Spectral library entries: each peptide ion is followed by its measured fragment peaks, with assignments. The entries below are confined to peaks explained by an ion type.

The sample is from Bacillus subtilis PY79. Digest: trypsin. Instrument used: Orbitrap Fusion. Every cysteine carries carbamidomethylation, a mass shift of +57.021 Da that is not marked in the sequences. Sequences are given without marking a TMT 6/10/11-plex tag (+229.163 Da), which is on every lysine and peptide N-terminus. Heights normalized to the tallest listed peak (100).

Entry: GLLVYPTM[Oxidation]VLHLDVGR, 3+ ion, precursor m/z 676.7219
<pre>
1) 110.072 | 22.3 [imm H]
2) 136.076 | 36.8 [imm Y]
3) 175.119 | 10.1 [y1]
4) 230.171 | 43.4 [whole tag]
5) 232.141 | 3.7 [y2]
6) 287.193 | 4.0 [b1]
7) 328.134 | 4.5 [PTM[Oxidation]-H2O internal]
8) 331.210 | 41.0 [y3]
9) 346.145 | 4.4 [PTM[Oxidation] internal]
10) 366.179 | 3.1 [HLD internal]
11) 372.283 | 6.7 [a2]
12) 400.278 | 25.4 [b2]
13) 429.213 | 6.3 [y4-NH3]
14) 446.238 | 14.0 [y4]
15) 479.263 | 4.7 [LHLD internal]
16) 485.368 | 9.1 [a3]
17) 513.362 | 80.3 [b3]
18) 559.323 | 22.2 [y5]
19) 584.437 | 13.0 [a4]
20) 612.432 | 100.0 [b4]
21) 679.358 | 3.5 [y6-NH3]
22) 696.383 | 56.1 [y6]
23) 747.500 | 11.7 [a5]
24) 775.496 | 66.5 [b5]
25) 809.467 | 32.7 [y7]
26) 908.536 | 16.5 [y8]
27) 955.584 | 5.7 [b7-H2O]
28) 973.596 | 9.4 [b7]
29) 991.573 | 12.9 [y9-CH4SO]
30) 1092.620 | 11.5 [y10-CH4SO]
31) 1189.674 | 21.0 [y11-CH4SO]
</pre>
Reliability: firm

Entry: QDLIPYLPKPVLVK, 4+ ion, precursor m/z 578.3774
<pre>
1) 136.076 | 2.7 [imm Y]
2) 169.134 | 3.5 [PV-CO internal]
3) 197.129 | 2.4 [PV internal]
4) 230.171 | 22.0 [whole tag]
5) 233.129 | 17.7 [PY-CO internal]
6) 261.125 | 13.7 [PY internal]
7) 310.214 | 2.0 [PVL internal]
8) 358.230 | 3.3 [b1]
9) 374.209 | 2.5 [IPY internal]
10) 376.277 | 18.7 [y1]
11) 427.325 | 2.6 [PK-CO internal]
12) 455.320 | 12.8 [PK internal]
13) 473.258 | 49.8 [b2]
14) 475.346 | 10.7 [y2]
15) 558.347 | 5.6 [a3]
16) 568.405 | 4.9 [LPK internal]
17) 586.342 | 55.1 [b3]
18) 588.431 | 13.4 [y3]
19) 651.442 | 3.2 [PKPV internal]
20) 671.432 | 6.6 [a4]
21) 687.500 | 3.1 [y4]
22) 699.427 | 49.9 [b4]
23) 764.527 | 2.9 [PKPVL internal]
24) 784.553 | 37.8 [y5]
25) 796.482 | 1.6 [b5]
26) 828.522 | 3.3 [PYLPK internal]
27) 863.595 | 2.5 [PKPVLV internal]
28) 931.548 | 2.9 [a6]
29) 959.543 | 10.3 [b6]
30) 1141.811 | 10.3 [y6]
31) 1238.864 | 100.0 [y7]
32) 1351.949 | 15.4 [y8]
33) 1515.012 | 3.3 [y9]
34) 1612.066 | 18.4 [y10]
</pre>
Reliability: good

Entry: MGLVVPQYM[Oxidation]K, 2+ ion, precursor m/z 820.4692
<pre>
1) 136.076 | 4.0 [imm Y]
2) 230.171 | 65.3 [whole tag]
3) 333.217 | 7.8 [a1]
4) 361.211 | 13.0 [b1]
5) 376.277 | 21.5 [y1]
6) 389.182 | 4.6 [PQY internal]
7) 418.233 | 23.4 [b2]
8) 459.314 | 12.9 [y2-CH4SO]
9) 503.323 | 24.4 [a3]
10) 531.318 | 67.9 [b3]
11) 602.391 | 13.4 [a4]
12) 622.378 | 16.5 [y3-CH4SO]
13) 630.387 | 83.1 [b4]
14) 701.457 | 9.8 [a5]
15) 729.456 | 67.9 [b5]
16) 750.439 | 6.1 [y4-CH4SO]
17) 788.473 | 44.9 [precursor-CH4SO²⁺]
18) 811.473 | 5.7 [precursor-H2O²⁺]
19) 847.490 | 100.0 [y5-CH4SO]
20) 911.490 | 12.8 [y5]
21) 946.557 | 22.9 [y6-CH4SO]
22) 954.570 | 8.9 [b7]
23) 1045.633 | 6.0 [y7-CH4SO]
24) 1117.627 | 5.9 [b8]
</pre>
Reliability: firm